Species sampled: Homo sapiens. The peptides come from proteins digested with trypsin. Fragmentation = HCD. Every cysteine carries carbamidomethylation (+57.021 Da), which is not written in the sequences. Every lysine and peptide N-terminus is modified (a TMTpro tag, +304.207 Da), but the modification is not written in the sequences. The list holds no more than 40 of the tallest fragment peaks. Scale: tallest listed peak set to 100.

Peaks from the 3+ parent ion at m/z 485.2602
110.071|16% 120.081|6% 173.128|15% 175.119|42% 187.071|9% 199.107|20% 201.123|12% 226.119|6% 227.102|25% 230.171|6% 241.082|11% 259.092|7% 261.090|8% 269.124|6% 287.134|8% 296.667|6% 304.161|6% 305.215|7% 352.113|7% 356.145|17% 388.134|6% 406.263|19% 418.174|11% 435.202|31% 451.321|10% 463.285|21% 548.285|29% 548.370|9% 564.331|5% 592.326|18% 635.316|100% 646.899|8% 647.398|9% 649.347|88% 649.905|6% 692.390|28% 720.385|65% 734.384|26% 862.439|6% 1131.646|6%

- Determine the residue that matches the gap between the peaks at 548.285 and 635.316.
  That is a gap of 87.031, so it matches serine (S) (residue mass 87.032).

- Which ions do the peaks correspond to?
  175.119: y1+; 304.161: y2+; 435.202: y3+; 548.285: y4+; 635.316: y5+; 734.384: y6+; 862.439: y8+; 406.263: b1+; 463.285: b2+; 592.326: b3+; 649.347: b4+; 720.385: b5+; 287.134: y2-NH3+; 418.174: y3-NH3+; 564.331: a3+; 692.390: a5+; 173.128: int. SL-CO; 187.071: int. GE; 201.123: int. SL; 261.090: int. ME; 305.215: intact tag

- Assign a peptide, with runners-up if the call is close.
  TGEGAVSLMER
Confidence: confident, 99%

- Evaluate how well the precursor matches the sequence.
  +1.4 ppm, based on a calculated m/z of 485.2595.